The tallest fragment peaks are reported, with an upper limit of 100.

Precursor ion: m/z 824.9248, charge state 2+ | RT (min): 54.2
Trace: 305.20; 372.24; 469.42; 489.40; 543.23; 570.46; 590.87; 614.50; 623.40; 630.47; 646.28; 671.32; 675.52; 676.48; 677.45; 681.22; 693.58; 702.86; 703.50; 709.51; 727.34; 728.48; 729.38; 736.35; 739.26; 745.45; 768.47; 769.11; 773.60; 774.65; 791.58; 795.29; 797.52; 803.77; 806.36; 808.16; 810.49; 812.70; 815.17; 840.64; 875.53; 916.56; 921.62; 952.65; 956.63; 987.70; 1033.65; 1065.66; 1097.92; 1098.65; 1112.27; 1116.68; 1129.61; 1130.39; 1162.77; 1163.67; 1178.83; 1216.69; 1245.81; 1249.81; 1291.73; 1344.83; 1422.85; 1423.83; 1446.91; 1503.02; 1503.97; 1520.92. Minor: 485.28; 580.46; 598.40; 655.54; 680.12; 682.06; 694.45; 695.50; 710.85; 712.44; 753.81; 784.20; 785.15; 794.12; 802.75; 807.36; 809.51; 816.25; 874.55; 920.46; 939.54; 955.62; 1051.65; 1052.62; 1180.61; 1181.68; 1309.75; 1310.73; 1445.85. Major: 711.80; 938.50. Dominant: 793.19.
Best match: LLIEELEDNM(ox)KTGK (99%)
Modified residues: oxidation on M10
Precursor mass error: -2.4 ppm
Share of listed intensity explained: 40%
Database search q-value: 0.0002
Order taken from the database: N9-M10, G13-K14
Labelled peaks: 305.20 (y3), 469.42 (b4), 570.46 (a5), 598.40 (b5), 655.54 (y11++), 694.45 (y6), 695.50 (y6 isotope), 711.80 (y12++), 768.47 (y13++), 791.58 (y7-H2O), 809.51 (y7), 810.49 (y7 isotope), 816.25 (prec-H2O++), 840.64 (b7), 920.46 (y8-H2O), 921.62 (y8-H2O isotope), 938.50 (y8), 939.54 (y8 isotope), 955.62 (b8), 956.63 (b8 isotope), 1033.65 (y9-H2O), 1051.65 (y9), 1163.67 (y10-NH3), 1180.61 (y10), 1181.68 (y10 isotope), 1216.69 (b10), 1291.73 (y11-H2O), 1309.75 (y11), 1310.73 (y11 isotope), 1344.83 (b11), 1422.85 (y12), 1423.83 (y12 isotope), 1445.85 (b12), 1446.91 (b12 isotope)

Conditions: Sample source (organism): Clostridioides difficile 630. The sample: strain: 630Δerm; material: cells; extract: cytosolic protein fraction; medium: brain heart infusion (BHI) complex medium; time: late exponential phase; internal standard: 15N-labelled cells grown on 15N-CDCM. The proteins had been digested by trypsin. Peptides were fragmented with CID and the spectra were recorded on LTQ Orbitrap Velos. Fragment m/z values are accurate only to about 0.5.